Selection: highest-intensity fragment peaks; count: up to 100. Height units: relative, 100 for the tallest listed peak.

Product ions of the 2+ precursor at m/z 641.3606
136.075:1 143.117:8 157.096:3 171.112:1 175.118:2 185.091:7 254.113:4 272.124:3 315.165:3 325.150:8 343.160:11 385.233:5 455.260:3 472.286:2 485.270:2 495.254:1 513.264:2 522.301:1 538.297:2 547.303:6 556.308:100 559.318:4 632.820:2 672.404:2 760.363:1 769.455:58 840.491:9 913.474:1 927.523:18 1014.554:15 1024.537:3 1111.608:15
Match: GIPSSAPLSSPLR, probability 99%
Mods: none
Chemical formula: C56H96N16O18
Calculated mass: 1280.7089 Da
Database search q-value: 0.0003
Stretches of unproven order: G1-I2, S10-L12
Peaks accounted for:
mz,ion
175.118,y1
472.286,y4
559.318,y5
672.404,y6
769.455,y7
385.233,y7++
840.491,y8
927.523,y9
1014.554,y10
1111.608,y11
556.308,y11++
171.112,b2
513.264,b6
455.260,y4-NH3
547.303,y11-H2O++
495.254,b6-H2O
143.117,a2
485.270,a6
157.096,internal PS-CO
185.091,internal PS
254.113,internal PSS-H2O
272.124,internal PSS
343.160,internal PSSA

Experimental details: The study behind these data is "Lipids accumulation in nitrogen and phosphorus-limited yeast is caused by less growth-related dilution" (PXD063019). The study covers Yarrowia lipolytica and Rhodotorula toruloides. Experimental condition: strain: IFO0880; material: cells; method: label-free data-dependent acquisition, Orbitrap Fusion Lumos. The proteins were cleaved with trypsin. Peptides were fragmented with HCD.